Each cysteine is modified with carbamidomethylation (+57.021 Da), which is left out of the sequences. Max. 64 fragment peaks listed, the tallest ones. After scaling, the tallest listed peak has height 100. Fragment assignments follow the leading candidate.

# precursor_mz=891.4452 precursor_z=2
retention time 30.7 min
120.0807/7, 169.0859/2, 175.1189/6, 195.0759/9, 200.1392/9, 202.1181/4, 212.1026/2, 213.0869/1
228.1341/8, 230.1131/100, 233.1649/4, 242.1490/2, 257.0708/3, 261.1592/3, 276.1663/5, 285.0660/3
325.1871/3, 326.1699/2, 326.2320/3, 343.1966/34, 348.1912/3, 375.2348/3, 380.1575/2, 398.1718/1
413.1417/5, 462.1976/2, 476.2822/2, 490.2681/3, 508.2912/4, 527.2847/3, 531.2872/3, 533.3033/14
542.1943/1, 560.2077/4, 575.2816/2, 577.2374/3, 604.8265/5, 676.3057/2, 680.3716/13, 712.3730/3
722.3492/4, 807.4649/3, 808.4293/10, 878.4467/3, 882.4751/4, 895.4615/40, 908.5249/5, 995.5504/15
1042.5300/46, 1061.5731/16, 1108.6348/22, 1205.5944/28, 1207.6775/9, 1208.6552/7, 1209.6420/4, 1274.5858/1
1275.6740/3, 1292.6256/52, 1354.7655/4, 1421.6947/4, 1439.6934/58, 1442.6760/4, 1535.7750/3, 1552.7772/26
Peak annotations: b2 (230.1131), y12 (1439.6934), y11 (1292.6256), y9 (1042.5300), y8 (895.4615), b3 (343.1966), y10 (1205.5944), y13 (1552.7772), y5 (533.3033), y6 (680.3716), y7 (808.4293), imm(F) (120.0807), y1 (175.1189), y2 (276.1663), a2 (202.1181), int IF-CO (233.1649), y12-H2O (1421.6947), b6-H2O (722.3492), int IF (261.1592), y3 (375.2348), b3-H2O (325.1871), b4 (490.2681), int IFS (348.1912), int FSY-H2O (380.1575), y4 (476.2822), b3-NH3 (326.1699), b2-H2O (212.1026), int QI (242.1490), b2-NH3 (213.0869), int FSY (398.1718)
Peptide: TQIFSYFSQFGTVTR
P(correct): 0.99
Other possibilities: none
Modifications: none; Matched intensity: 73%; Backbone bonds with an ion: 13 of 14; From protein: MKI67 FHA domain-interacting nucleolar phosphoprotein (NIFK, Q9BYG3); Location: 59-73; Taxon: Homo sapiens; Residues the ladder does not order: T1-Q2

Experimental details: This sample is of Homo sapiens origin. Conditions of this sample: run type: fraction series; strain: HEK293; material: cells; fraction: 18. Fragmented by HCD.